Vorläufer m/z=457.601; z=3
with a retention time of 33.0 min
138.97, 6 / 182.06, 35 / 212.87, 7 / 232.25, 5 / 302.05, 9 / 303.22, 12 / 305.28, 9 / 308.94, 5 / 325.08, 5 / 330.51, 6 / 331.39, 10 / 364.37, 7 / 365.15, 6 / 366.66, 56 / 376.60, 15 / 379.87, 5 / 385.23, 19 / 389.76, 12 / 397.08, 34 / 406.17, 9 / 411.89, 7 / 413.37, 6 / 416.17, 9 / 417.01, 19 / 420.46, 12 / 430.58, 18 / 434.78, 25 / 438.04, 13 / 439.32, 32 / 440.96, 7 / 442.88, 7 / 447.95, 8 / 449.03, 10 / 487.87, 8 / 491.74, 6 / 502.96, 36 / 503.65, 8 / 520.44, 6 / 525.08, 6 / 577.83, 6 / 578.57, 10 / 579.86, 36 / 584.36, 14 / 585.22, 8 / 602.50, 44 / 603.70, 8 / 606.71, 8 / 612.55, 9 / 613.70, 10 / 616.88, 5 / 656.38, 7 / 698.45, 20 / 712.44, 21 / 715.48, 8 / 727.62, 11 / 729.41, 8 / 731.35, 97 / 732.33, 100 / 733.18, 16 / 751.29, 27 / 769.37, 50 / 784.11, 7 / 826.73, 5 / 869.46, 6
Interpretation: IVAIEDGAVSGIVK
Confidence: highly likely
Runners-up: none found
Mods: none
Monoisotopic mass: 1369.7817 Da
Matched intensity: 28%
Backbone bonds with an ion: 6 of 13
Neutral mass: 1369.781 Da
Order not shown by the fragments: I1-V2, A3-I4, E5-G7, G11-K14
Matched peaks: {"b8": 769.37, "y6": 602.50, "y12^2": 579.86, "b4": 397.08, "b8-H2O": 751.29, "b9^2": 434.78, "b7": 698.45, "b8^2": 385.23, "y6-H2O": 584.36, "y4": 416.17, "y10^2": 487.87, "y6+i": 603.70, "y7-NH3": 656.38}

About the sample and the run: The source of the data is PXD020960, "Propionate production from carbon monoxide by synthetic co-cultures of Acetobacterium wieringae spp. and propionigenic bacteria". Organisms in this study: Acetobacterium wieringae and Anaerotignum neopropionicum DSM 3847. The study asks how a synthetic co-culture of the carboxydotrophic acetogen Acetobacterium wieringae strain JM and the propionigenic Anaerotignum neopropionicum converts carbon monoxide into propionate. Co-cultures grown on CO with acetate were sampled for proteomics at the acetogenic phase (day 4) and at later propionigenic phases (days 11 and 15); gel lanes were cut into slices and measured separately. The sample: strain: Acetobacterium wieringae strain JM + Anaerotignum neopropionicum DSM 3847; material: cell pellet; treatment: carbon monoxide with 20 mM acetate; medium: basal medium with 1 mM formate, 0.1 g/L yeast extract, 20 mM acetate, CO/N2/CO2 (50:30:20) headspace; time: day 15; extract: SDS lysate, in-gel trypsin digest; fraction: gel slice 4. enzyme=trypsin. Fragmentation: CID; instrument: LTQ Orbitrap. Fragment m/z values are accurate only to about 0.5.